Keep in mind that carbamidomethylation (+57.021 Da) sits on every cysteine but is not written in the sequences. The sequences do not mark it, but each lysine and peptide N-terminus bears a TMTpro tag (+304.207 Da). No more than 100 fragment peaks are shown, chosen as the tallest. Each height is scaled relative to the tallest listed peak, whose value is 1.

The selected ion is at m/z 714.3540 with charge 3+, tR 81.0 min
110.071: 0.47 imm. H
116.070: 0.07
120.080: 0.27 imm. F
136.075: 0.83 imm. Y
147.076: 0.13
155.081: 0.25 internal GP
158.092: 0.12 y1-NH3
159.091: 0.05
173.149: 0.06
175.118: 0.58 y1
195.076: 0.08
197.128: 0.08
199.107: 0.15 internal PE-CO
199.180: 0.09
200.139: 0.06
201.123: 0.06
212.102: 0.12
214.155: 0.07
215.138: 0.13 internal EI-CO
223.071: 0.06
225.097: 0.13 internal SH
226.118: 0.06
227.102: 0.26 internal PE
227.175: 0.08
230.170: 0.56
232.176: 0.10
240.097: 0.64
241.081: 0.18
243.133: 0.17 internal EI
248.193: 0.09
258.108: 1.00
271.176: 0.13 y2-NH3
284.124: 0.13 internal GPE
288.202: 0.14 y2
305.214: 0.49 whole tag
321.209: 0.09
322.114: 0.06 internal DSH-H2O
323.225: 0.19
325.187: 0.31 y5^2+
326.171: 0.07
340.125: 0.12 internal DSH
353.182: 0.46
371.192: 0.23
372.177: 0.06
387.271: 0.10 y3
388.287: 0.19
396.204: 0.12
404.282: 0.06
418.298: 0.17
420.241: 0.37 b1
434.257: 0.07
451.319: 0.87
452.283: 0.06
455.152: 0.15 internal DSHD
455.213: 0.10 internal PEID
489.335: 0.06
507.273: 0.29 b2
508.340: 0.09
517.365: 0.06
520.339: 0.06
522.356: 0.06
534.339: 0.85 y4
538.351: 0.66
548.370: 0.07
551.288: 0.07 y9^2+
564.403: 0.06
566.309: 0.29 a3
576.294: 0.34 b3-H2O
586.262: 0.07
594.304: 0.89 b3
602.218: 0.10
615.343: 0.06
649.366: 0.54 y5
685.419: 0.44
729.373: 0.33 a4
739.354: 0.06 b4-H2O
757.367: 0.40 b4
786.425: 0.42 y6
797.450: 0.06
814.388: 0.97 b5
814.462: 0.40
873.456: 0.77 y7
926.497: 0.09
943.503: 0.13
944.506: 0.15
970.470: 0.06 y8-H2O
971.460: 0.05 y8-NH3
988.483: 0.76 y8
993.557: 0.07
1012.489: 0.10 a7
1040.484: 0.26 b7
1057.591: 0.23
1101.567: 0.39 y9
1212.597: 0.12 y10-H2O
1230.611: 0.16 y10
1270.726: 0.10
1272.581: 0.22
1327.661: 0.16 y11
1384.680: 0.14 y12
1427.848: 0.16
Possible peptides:
1. DSSYGPEIDSHDFVLR | 0.99
Modified residues: only the fixed ones; Molecular formula: C88[13C]7H142N22[15N]2O32; Monoisotopic mass: 2140.0398 Da; Precursor mass error: +0.2 ppm; Matched intensity: 59%; Neutral mass: 2140.040 Da

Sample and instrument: This sample is of Mus musculus origin. Conditions of this sample: material: chondrocytes; extract: total protein (unenriched); fraction: 02. The digest was prepared with trypsin. Measurements were performed with Orbitrap Fusion Lumos as the instrument.